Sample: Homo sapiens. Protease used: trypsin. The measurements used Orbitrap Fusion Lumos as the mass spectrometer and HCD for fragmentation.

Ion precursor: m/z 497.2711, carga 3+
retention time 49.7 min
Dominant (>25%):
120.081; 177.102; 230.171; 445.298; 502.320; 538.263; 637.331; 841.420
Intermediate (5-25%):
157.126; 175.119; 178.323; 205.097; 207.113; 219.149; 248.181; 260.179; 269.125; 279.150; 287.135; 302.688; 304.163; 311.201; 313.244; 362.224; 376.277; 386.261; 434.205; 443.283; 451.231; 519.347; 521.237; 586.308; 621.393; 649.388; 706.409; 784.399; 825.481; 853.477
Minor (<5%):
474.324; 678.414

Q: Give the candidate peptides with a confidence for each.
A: SK[TMT6plex]GFGFVSFER
How sure: near certain, 99%

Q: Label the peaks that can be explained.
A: 175.12 (y1) | 304.16 (y2) | 451.23 (y3) | 538.26 (y4) | 637.33 (y5) | 784.40 (y6) | 841.42 (y7) | 445.30 (b2) | 502.32 (b3) | 649.39 (b4) | 706.41 (b5) | 853.48 (b6) | 287.14 (y2-NH3) | 434.21 (y3-NH3) | 521.24 (y4-NH3) | 474.32 (a3) | 621.39 (a4) | 678.41 (a5) | 825.48 (a6) | 177.10 (internal GF-CO) | 205.10 (internal GF) | 120.08 (immonium F) | 230.17 (tag ion)

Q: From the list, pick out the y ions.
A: y1, y2, y3, y4, y5, y6 and y7.

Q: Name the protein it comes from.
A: Polyadenylate-binding protein 1 (PABPC1, P11940), residues 230 to 240; the same sequence is also encoded elsewhere (other genes: 1).